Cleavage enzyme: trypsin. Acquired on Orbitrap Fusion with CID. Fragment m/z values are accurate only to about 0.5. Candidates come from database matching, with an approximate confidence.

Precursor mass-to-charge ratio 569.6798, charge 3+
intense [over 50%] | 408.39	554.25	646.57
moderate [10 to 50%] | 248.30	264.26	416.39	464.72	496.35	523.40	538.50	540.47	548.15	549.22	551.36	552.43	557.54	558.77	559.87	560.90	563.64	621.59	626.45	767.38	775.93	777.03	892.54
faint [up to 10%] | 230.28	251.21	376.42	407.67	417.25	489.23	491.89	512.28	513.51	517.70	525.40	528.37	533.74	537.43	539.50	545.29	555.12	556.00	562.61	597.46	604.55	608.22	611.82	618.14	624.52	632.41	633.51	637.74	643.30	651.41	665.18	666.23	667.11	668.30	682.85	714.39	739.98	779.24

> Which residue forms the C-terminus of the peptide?
Arginine, R.

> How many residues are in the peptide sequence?
It contains 10 residues.

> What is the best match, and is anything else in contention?
(+229.16)-LK(+229.16)DLFTDLQR - secure, 98%

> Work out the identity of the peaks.
646.57 b7++, 408.39 b3++, 416.39 y3, 892.54 y7, 538.50 b5++, 779.24 y6, 632.41 y5, 682.85 y9++, 417.25 y3 isotope

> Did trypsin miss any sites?
The missed-cleavage count is 1, with no cut after K2.

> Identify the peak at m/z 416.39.
m/z: 416.39 | Ion: y3 | Description: the last 3 residues (LQR), charge 1+

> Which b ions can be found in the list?
b3, b5 and b7.